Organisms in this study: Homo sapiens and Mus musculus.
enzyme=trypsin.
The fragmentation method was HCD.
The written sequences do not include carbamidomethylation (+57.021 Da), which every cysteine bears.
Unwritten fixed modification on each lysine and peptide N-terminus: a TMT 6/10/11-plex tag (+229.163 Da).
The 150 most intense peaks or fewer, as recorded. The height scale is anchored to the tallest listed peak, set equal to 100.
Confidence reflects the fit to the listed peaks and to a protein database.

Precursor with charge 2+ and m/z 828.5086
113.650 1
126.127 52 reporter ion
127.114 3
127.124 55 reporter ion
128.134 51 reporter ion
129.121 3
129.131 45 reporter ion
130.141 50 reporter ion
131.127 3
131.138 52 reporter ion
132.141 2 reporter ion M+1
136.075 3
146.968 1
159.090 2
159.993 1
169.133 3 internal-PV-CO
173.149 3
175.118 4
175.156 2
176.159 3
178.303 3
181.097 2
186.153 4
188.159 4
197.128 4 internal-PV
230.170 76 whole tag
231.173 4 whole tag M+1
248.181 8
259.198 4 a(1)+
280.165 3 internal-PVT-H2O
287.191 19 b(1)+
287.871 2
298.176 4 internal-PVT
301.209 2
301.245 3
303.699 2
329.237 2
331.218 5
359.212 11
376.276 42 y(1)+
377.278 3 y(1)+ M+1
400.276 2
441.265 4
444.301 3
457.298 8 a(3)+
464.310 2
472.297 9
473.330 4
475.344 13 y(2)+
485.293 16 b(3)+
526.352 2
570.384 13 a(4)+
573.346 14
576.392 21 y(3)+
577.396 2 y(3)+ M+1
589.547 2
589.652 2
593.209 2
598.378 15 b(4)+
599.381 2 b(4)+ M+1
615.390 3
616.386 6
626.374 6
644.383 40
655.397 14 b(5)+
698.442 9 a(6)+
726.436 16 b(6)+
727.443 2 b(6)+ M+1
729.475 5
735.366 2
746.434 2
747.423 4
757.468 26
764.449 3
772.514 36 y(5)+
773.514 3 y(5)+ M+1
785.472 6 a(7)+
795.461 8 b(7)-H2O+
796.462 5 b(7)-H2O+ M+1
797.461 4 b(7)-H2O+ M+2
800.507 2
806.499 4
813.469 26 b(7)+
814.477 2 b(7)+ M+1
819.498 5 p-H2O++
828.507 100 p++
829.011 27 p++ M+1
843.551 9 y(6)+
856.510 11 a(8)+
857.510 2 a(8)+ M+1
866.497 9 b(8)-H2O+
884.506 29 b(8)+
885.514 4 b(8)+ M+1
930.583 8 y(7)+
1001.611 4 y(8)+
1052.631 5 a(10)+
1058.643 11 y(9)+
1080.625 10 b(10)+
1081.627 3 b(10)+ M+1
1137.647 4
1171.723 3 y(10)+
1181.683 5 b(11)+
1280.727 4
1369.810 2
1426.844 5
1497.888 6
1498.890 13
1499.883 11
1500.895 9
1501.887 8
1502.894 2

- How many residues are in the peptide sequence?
  The peptide has 13 residues.

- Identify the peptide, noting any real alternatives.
  GPTLGASAPVTVK, high